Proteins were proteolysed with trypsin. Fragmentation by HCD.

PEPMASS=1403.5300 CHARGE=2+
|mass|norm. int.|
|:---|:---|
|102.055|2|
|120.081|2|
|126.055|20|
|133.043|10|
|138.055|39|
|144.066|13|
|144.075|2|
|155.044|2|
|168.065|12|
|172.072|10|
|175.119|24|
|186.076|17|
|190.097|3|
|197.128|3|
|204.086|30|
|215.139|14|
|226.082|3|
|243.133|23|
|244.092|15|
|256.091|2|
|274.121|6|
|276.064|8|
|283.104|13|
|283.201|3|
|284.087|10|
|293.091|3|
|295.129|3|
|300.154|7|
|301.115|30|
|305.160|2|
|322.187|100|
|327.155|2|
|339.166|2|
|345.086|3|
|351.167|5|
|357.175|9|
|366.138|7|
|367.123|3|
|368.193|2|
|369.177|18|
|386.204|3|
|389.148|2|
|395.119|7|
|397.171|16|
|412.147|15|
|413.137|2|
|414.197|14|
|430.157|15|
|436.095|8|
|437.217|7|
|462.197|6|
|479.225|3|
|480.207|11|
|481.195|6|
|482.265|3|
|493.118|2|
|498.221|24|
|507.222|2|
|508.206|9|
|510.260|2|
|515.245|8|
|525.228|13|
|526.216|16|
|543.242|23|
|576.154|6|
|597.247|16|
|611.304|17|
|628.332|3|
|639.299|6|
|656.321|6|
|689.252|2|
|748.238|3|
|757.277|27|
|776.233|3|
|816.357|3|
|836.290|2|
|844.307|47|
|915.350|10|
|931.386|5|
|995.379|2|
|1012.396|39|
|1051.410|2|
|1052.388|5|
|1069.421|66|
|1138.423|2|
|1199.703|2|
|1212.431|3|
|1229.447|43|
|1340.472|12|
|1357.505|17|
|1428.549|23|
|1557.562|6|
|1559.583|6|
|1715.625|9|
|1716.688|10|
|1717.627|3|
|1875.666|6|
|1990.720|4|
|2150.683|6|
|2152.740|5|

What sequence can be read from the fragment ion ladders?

Precursor m/z 1403.5300, charge 2+, neutral mass 2805.045 Da.

The y ladder begins at 19.018 (water plus a proton) and is read from the C-terminus:
y1 175.119: +156.101 = R
y2 322.187: +147.068 = F
y3 437.217: +115.030 = D
y4 597.247: +160.030 = C(+57.02)
y5 757.277: +160.030 = C(+57.02)
y6 844.307: +87.030 = S
y7 915.350: +71.043 = A
y8 1012.396: +97.046 = P
y9 1069.421: +57.025 = G
y10 1229.447: +160.026 = C(+57.02)
y11 1357.505: +128.058 = Q
y12 1428.549: +71.044 = A
y 1990.720: +562.171 = an unassigned stretch
Delta (MH+ - last y): 815.33 = an unassigned stretch

Starting from a proton (1.007), the b series reads from the N-terminus:
b2 243.133: +242.126 = possibly E + L/I, or K + N
b3 300.154: +57.021 = G
b4 414.197: +114.043 = N
b5 543.242: +129.045 = E
b6 656.321: +113.079 = L/I
b7 816.357: +160.036 = C(+57.02)
b8 931.386: +115.029 = D

b 931.386 plus y 1428.549 differs from the neutral mass plus two protons by 447.12 = an unassigned stretch

Result: {242.126}GNELC[Carbamidomethyl]D{447.12}AQC[Carbamidomethyl]GPASC[Carbamidomethyl]C[Carbamidomethyl]DFR, incomplete where a mass is shown. L = Leu or Ile.

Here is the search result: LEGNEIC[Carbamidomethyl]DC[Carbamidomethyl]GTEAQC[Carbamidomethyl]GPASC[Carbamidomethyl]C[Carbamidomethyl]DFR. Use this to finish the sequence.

- LE: calculated 242.127, observed 242.126
- C[Carbamidomethyl]GTE: calculated 447.142, observed 447.12
Total: 2805.056 Da calculated, 2805.045 Da from the precursor.

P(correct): 99%
What each peak is: [(102.06, "immonium E"), (120.08, "immonium F"), (133.04, "immonium C(cam)"), (144.08, "int. GN-CO"), (172.07, "int. GN"), (175.12, "y1"), (215.14, "a2"), (226.08, "int. NE-H2O"), (243.13, "b2"), (244.09, "int. NE"), (274.12, "int. IC[Carbamidomethyl]"), (276.06, "int. C[Carbamidomethyl]D"), (283.10, "int. EGN-H2O"), (300.15, "b3"), (301.12, "int. EGN"), (305.16, "y2-NH3"), (322.19, "y2"), (339.17, "int. NEI-H2O"), (357.18, "int. NEI"), (386.20, "a4"), (389.15, "int. IC[Carbamidomethyl]D"), (397.17, "b4-NH3"), (414.20, "b4"), (430.16, "int. EGNE"), (436.10, "int. C[Carbamidomethyl]DC[Carbamidomethyl]"), (437.22, "y3"), (493.12, "int. C[Carbamidomethyl]DC[Carbamidomethyl]G"), (515.25, "a5"), (525.23, "b5-H2O"), (526.22, "b5-NH3"), (543.24, "b5"), (597.25, "y4"), (628.33, "a6"), (639.30, "b6-NH3"), (656.32, "b6"), (757.28, "y5"), (816.36, "b7"), (844.31, "y6"), (915.35, "y7"), (931.39, "b8"), (995.38, "y8-NH3"), (1012.40, "y8"), (1051.41, "y9-H2O"), (1052.39, "y9-NH3"), (1069.42, "y9"), (1212.43, "y10-NH3"), (1229.45, "y10"), (1340.47, "y11-NH3"), (1357.51, "y11"), (1428.55, "y12"), (1557.56, "y13"), (1559.58, "b14-H2O"), (1875.67, "y16"), (1990.72, "y17")]